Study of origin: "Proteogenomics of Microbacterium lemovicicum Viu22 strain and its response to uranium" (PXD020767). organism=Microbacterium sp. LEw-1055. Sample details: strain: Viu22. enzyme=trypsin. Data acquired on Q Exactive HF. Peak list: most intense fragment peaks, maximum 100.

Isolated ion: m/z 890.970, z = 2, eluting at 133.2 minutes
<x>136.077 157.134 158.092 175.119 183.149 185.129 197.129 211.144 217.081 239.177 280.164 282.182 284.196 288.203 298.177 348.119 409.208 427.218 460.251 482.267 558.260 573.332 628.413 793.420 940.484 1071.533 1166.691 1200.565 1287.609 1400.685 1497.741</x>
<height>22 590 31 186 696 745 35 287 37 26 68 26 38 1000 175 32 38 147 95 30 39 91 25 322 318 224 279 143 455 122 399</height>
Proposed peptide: ALVPLSEMFGYIGDLR - 99%
Share of listed intensity explained: 94%
Cleavages seen: 12 of 15
Precursor neutral mass: 1779.925 Da
Order taken from the database: A1-L2, G10-Y11, G13-D14
Interpreted peaks:
136.08: imm(Y)
157.13: a2
158.09: y1-NH3
175.12: y1
183.15: internal PL-CO
185.13: b2
197.13: internal VP
211.14: internal PL
217.08: internal SE
280.16: internal PLS-H2O
284.20: b3
288.20: y2
298.18: internal PLS
348.12: internal SEM
427.22: internal PLSE
460.25: y4
558.26: internal PLSEM
573.33: y5
793.42: y7
940.48: y8
1071.53: y9
1200.57: y10
1287.61: y11
1400.69: y12
1497.74: y13